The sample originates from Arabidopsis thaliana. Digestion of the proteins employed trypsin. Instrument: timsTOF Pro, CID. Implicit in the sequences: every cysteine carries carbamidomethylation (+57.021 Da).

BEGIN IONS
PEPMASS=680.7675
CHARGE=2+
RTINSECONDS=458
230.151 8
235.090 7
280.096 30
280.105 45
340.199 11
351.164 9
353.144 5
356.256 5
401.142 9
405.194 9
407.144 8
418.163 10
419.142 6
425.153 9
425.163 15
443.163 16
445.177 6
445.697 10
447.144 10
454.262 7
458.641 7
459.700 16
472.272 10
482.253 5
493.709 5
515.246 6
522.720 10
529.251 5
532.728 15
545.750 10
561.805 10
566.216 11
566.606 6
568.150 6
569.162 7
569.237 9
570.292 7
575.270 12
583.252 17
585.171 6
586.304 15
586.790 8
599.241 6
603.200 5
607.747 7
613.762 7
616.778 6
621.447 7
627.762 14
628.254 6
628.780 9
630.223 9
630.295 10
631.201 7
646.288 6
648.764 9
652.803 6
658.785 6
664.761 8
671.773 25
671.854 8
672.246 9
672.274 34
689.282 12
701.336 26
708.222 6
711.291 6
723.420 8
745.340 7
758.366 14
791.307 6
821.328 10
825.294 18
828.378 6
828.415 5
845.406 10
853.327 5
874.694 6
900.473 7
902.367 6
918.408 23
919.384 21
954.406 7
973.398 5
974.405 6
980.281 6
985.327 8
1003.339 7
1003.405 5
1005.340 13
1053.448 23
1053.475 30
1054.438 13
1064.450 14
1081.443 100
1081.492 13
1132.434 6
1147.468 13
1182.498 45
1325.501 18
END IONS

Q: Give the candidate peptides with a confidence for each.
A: GATKGGNDGCYTC
Confidence: 99%

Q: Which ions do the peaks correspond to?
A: y(2) 280.096, b(4)-18 340.199, b(8)^2 351.164, y(3)-18 425.153, y(3) 443.163, b(10)^2 459.700, y(10)^2 566.216, y(4)-18 585.171, b(7) 586.304, y(4) 603.200, y(11)-18^2 607.747, precursor-18^2 671.773, precursor-17^2 672.246, precursor-18^2 13C 672.274, b(8) 701.336, y(9)-18 985.327, y(9) 1003.339, a(11) 1053.448, b(11) 1081.443, b(12) 1182.498